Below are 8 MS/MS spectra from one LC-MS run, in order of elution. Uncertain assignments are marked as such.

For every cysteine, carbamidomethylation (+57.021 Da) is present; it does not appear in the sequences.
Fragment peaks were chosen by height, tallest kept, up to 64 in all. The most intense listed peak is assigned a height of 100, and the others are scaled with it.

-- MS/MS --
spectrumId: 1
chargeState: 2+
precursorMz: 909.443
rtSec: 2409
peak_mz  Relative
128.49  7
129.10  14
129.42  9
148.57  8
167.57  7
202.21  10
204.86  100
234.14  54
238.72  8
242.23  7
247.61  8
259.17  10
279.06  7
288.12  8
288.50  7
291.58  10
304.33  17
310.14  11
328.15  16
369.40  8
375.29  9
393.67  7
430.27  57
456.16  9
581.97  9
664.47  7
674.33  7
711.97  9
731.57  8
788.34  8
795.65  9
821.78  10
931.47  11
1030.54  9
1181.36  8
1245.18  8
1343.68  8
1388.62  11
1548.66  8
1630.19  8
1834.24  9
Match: (ac)-TTTEGQQVEEKDPVSK - high, 90%
Peak assignments: {"234.14": "y2", "430.27": "y4", "931.47": "y8", "1030.54": "y9", "1343.68": "y12", "788.34": "b7", "1388.62": "b12", "129.10": "y1-H2O", "328.15": "b3-H2O", "288.12": "int(TEG)"}

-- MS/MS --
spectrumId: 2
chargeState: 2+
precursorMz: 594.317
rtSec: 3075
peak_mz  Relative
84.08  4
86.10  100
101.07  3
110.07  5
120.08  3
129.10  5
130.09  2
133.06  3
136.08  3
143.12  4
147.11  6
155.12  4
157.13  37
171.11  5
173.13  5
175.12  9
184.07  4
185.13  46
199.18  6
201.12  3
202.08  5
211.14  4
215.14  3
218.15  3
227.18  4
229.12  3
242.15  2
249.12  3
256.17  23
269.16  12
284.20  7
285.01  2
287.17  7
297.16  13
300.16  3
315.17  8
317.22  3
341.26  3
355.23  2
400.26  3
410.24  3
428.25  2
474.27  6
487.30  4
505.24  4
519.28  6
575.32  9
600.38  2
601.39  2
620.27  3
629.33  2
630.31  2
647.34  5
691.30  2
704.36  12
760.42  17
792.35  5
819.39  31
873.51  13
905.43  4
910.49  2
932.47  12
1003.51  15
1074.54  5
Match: LAAIDETGIER - very high, 99%
Peak assignments: {"175.12": "y1", "474.27": "y4", "575.32": "y5", "704.36": "y6", "819.39": "y7", "932.47": "y8", "1003.51": "y9", "1074.54": "y10", "185.13": "b2", "256.17": "b3", "157.13": "a2", "143.12": "int(GI-CO)", "171.11": "int(GI)", "201.12": "int(ID-CO)", "229.12": "int(ID)", "300.16": "int(AID)", "86.10": "immonium L/I"}

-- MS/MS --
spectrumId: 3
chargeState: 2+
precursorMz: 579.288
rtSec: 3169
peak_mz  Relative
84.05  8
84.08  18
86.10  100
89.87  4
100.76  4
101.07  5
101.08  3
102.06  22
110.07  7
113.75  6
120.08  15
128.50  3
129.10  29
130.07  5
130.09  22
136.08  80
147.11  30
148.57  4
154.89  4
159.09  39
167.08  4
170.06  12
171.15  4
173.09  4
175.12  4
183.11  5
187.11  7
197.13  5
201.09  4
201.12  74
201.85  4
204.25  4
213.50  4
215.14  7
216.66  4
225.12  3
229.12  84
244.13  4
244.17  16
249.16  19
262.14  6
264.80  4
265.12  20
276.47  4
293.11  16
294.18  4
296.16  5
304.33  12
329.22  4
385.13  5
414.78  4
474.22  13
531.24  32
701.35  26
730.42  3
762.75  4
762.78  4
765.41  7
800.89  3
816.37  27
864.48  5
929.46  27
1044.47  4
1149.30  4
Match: VEIDGLGPDDK - very high, 99%
Peak assignments: {"147.11": "y1", "262.14": "y2", "474.22": "y4", "531.24": "y5", "701.35": "y7", "816.37": "y8", "929.46": "y9", "229.12": "b2", "129.10": "y1-H2O", "130.09": "y1-NH3", "244.13": "y2-H2O", "201.12": "a2", "385.13": "int(GPDD)", "84.05": "immonium E-H2O", "84.08": "immonium K-NH3", "86.10": "immonium L/I", "102.06": "immonium E"}

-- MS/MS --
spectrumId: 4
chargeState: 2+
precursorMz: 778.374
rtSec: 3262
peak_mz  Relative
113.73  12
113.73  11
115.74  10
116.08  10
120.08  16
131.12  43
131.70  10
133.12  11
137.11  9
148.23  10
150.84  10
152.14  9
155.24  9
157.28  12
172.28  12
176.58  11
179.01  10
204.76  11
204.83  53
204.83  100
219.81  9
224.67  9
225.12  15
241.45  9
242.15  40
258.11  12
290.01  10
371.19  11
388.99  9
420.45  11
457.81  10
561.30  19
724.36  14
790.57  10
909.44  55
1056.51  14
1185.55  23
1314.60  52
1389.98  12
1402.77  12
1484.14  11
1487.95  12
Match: IQEEFGQYGTVER - very high, 99%
Peak assignments: {"561.30": "y5", "724.36": "y6", "909.44": "y8", "1056.51": "y9", "1185.55": "y10", "1314.60": "y11", "242.15": "b2", "371.19": "b3", "225.12": "b2-NH3", "120.08": "immonium F"}

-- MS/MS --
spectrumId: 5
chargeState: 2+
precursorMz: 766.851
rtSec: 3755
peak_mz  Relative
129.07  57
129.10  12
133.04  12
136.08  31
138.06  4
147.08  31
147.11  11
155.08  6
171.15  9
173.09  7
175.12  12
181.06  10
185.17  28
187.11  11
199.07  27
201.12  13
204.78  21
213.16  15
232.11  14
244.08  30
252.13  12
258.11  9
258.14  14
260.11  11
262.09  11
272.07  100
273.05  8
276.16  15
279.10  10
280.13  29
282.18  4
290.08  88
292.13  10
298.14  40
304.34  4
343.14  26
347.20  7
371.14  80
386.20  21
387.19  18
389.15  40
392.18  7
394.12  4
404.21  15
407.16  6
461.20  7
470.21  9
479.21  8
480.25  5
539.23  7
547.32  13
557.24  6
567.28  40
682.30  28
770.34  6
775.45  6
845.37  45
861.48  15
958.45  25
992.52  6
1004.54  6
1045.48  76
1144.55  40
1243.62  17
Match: ECVVSLYDYQEK - very high, 99%
Peak assignments: {"147.11": "y1", "276.16": "y2", "404.21": "y3", "567.28": "y4", "682.30": "y5", "845.37": "y6", "958.45": "y7", "1045.48": "y8", "1144.55": "y9", "1243.62": "y10", "290.08": "b2", "389.15": "b3", "129.10": "y1-H2O", "258.14": "y2-H2O", "386.20": "y3-H2O", "387.19": "y3-NH3", "272.07": "b2-H2O", "371.14": "b3-H2O", "470.21": "b4-H2O", "557.24": "b5-H2O", "262.09": "a2", "187.11": "int(VS)", "201.12": "int(SL)", "232.11": "int(CV-CO)", "258.11": "int(QE)", "260.11": "int(CV)", "279.10": "int(YD)", "292.13": "int(YQ)", "392.18": "int(LYD)", "407.16": "int(DYQ)", "479.21": "int(SLYD)", "133.04": "immonium C(cam)", "136.08": "immonium Y"}

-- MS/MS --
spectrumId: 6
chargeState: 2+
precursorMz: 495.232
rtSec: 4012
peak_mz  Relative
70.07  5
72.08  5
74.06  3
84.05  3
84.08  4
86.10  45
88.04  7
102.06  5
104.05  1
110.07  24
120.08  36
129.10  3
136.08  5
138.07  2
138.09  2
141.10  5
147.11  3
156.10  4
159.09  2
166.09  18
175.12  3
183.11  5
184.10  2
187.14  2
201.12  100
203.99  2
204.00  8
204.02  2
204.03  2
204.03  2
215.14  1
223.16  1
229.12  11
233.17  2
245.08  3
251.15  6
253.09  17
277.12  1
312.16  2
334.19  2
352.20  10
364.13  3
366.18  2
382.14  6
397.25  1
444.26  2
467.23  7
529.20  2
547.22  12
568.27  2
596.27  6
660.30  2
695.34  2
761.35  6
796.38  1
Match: DLTLHDEF - very high, 98%
Peak assignments: {"166.09": "y1", "547.22": "y4", "660.30": "y5", "761.35": "y6", "229.12": "b2", "695.34": "b6", "277.12": "y2-H2O", "529.20": "y4-H2O", "312.16": "b3-H2O", "88.04": "a1", "201.12": "a2", "187.14": "int(LT-CO)", "215.14": "int(LT)", "223.16": "int(LH-CO)", "245.08": "int(DE)", "251.15": "int(LH)", "253.09": "int(HD)", "334.19": "int(TLH-H2O)", "352.20": "int(TLH)", "364.13": "int(HDE-H2O)", "366.18": "int(LHD)", "382.14": "int(HDE)", "467.23": "int(TLHD)", "74.06": "immonium T", "84.05": "immonium E-H2O", "86.10": "immonium L/I", "102.06": "immonium E", "110.07": "immonium H", "120.08": "immonium F"}

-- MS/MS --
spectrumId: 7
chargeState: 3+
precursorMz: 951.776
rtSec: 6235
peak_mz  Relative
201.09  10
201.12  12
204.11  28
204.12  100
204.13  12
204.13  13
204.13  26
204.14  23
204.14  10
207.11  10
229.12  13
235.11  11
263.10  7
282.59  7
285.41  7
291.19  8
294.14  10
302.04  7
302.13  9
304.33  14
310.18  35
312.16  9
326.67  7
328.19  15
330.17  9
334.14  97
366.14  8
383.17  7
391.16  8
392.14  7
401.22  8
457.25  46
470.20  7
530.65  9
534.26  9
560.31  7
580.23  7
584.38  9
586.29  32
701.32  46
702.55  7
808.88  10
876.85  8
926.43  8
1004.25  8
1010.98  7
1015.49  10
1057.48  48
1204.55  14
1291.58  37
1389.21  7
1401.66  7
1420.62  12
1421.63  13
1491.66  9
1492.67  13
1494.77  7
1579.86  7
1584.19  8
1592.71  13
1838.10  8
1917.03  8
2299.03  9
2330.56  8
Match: ADFLSGTNGAVEVTAESFDQIDEFYK - high, 90%
Peak assignments: {"310.18": "y2", "457.25": "y3", "586.29": "y4", "701.32": "y5", "1057.48": "y8", "1204.55": "y9", "1291.58": "y10", "1420.62": "y11", "1491.66": "y12", "1592.71": "y13", "334.14": "b3", "534.26": "b5", "1015.49": "b11-H2O", "201.09": "int(AE)", "201.12": "int(LS)", "207.11": "int(SF-CO)", "229.12": "int(VE)", "235.11": "int(SF)", "263.10": "int(DF)", "302.13": "int(TAE)", "312.16": "int(EVT-H2O)", "328.19": "int(VEV)", "330.17": "int(EVT)", "391.16": "int(FDQ)", "392.14": "int(DEF)", "1421.63": "y11 M+1", "1492.67": "y12 M+1"}

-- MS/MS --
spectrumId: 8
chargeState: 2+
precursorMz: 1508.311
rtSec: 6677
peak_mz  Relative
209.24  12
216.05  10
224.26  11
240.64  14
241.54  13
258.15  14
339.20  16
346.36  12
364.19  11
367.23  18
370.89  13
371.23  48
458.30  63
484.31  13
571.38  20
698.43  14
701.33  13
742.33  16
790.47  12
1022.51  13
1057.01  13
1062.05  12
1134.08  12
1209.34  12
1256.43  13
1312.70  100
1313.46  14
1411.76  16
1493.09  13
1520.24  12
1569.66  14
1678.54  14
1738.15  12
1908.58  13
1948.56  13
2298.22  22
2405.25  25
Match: LISAVQPLQGTFWYVPSAEELDLPTLK - low, 60%
Peak assignments: {"458.30": "y4", "571.38": "y5", "1312.70": "y12", "1411.76": "y13", "484.31": "b5", "367.23": "b4-H2O", "258.15": "int(SAV)", "339.20": "int(QPL)", "371.23": "int(ISAV)"}

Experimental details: Digestion: trypsin. The spectra were recorded on Q Exactive.